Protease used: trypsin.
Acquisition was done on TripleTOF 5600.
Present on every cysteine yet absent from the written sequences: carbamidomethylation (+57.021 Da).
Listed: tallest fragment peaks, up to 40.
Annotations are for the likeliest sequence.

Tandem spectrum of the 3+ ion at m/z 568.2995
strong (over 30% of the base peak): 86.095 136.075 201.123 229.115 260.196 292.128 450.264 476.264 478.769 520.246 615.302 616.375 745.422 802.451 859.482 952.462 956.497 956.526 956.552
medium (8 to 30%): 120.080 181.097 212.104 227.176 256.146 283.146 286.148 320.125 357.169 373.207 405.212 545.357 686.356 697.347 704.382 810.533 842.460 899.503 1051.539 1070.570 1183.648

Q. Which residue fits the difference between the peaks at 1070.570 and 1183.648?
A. The step is 113.078; leucine or isoleucine (L/I) has residue mass 113.084 and matches it.

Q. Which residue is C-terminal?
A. Lysine (K)

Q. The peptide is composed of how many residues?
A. It has 14 residues.

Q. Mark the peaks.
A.
ion	m/z
y2	260.196
y4	545.357
y6	745.422
y7	859.482
y8	956.526
y8^2+	478.769
y9	1070.570
y10	1183.648
b2	229.115
b4	520.246
y7-NH3	842.460
b5-H2O	615.302
a2	201.123
internal-NP	212.104
internal-YQ	292.128
imm(L/I)	86.095
imm(Y)	136.075

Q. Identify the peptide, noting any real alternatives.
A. DLYQLNPNAEWVIK
P(correct): 0.99

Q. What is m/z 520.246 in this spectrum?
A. Peak m/z 520.246 -> b4: the first 4 residues (DLYQ), charge 1+.

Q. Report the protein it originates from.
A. Rho GTPase-activating protein 18 (ARHGAP18, Q8N392), residues 646 to 659.

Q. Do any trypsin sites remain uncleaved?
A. It has none.